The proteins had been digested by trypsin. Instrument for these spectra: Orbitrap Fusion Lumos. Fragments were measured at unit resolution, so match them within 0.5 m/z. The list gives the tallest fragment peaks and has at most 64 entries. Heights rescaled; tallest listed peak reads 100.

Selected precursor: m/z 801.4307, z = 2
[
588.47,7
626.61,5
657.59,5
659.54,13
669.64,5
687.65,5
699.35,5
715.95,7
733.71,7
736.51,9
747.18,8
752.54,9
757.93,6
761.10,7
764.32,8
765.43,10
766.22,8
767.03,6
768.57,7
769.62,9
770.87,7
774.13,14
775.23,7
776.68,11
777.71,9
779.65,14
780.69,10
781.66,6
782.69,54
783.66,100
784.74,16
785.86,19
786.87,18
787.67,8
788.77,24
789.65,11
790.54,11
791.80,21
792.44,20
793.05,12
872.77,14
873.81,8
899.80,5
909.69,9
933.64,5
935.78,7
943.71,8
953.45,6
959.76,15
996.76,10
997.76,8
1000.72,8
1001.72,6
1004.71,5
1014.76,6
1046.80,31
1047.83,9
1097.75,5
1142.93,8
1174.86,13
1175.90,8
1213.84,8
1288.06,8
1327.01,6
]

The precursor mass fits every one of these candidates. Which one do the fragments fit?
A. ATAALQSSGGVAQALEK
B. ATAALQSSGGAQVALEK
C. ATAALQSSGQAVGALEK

Which one? A, ATAALQSSGGVAQALEK.

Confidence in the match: almost certain, 99%
Fragment assignments: 1046.80 y(11), 959.76 y(10), 872.77 y(9), 659.54 y(6), 1174.86 y(12), 996.76 b(12)-H2O, 1047.83 y(11) 13C, 769.62 b(9)-H2O, 1175.90 y(12) 13C, 873.81 y(9) 13C, 943.71 b(11), 1142.93 b(13), 1213.84 b(14), 588.47 y(5), 1327.01 b(15), 1014.76 b(12), 626.61 b(7)-NH3